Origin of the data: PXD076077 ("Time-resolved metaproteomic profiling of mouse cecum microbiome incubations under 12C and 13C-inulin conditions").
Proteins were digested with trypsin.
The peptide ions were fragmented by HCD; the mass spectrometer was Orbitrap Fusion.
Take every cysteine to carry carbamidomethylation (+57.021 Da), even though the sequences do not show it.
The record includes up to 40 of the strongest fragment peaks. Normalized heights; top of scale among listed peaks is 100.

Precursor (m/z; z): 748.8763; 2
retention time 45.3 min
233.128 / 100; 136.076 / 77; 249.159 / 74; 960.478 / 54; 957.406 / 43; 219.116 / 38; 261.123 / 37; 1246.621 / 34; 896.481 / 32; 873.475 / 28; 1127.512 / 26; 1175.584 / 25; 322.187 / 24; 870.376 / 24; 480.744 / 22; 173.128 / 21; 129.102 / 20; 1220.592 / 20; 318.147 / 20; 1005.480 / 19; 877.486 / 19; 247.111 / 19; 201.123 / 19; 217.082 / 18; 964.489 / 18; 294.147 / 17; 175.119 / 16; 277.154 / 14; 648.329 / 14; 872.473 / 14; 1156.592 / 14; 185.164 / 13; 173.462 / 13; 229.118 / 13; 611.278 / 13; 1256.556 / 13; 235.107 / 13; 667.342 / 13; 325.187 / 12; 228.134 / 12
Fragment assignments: 294.147 = y2 +M(ox)K | 960.478 = y8 | 480.744 = y8²⁺ | 1220.592 = y10 +PY | 667.342 = y11²⁺ +I | 277.154 = b2 +YI | 129.102 = y1-H2O | 896.481 = y8-CH4SO | 1156.592 = y10-CH4SO | 249.159 = a2 | 325.187 = internal-PNL | 136.076 = immonium Y
Rank 1: YIPYPNLVQDM(ox)K - highly likely
Modified residues: oxidation on M11
Elemental formula: C69H105N15O20S
Precursor mass error: -0.0 ppm
Cleavages seen: 4 of 11
Order not shown by the fragments: P3-Y4, P5-D10, M11-K12